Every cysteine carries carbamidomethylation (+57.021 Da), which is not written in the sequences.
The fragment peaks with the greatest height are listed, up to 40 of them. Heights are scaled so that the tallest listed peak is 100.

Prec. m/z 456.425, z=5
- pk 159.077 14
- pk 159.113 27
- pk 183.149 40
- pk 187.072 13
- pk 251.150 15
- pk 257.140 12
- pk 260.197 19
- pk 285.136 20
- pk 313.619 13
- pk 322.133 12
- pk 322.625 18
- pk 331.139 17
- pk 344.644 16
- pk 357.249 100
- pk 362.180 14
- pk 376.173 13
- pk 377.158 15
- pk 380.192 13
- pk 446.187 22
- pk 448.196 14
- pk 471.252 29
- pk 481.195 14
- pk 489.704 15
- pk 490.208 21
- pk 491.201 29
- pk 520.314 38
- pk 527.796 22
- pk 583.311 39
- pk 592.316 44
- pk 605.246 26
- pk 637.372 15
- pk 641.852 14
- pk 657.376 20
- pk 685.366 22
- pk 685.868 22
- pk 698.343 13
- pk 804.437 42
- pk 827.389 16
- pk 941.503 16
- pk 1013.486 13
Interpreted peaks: int TG at 159.077 | int GE at 187.072 | int LH at 251.150 | int HF-CO at 257.140 | y(2) at 260.197 | int HF at 285.136 | y(3) at 357.249 | int ELH-H2O at 362.180 | b(3)-H2O at 376.173 | b(3)-NH3 at 377.158 | int ELH at 380.192 | b(8)-H2O^2 at 446.187 | int FHY at 448.196 | y(7)^2 at 471.252 | b(9)-H2O^2 at 489.704 | b(4)-NH3 at 491.201 | y(4) at 520.314 | y(8)^2 at 527.796 | y(9)-H2O^2 at 583.311 | y(9)^2 at 592.316 | b(5)-NH3 at 605.246 | y(10)^2 at 641.852 | y(5) at 657.376 | y(11)^2 at 685.366 | y(11)^2 13C at 685.868 | y(6) at 804.437 | y(7) at 941.503
Match: QQHNNTGESVELHFHYPIK
Estimated confidence: 0.99
PTMs: none; Explained intensity: 74%; Cleavages seen: 10 of 18; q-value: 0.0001; Neutral mass: 2277.089 Da; Order not fixed by the main ion series: Q1-E8, I18-K19

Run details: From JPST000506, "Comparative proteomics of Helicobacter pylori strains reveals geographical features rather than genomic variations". Sample details: organism: Helicobacter pylori. Proteins were proteolysed with trypsin.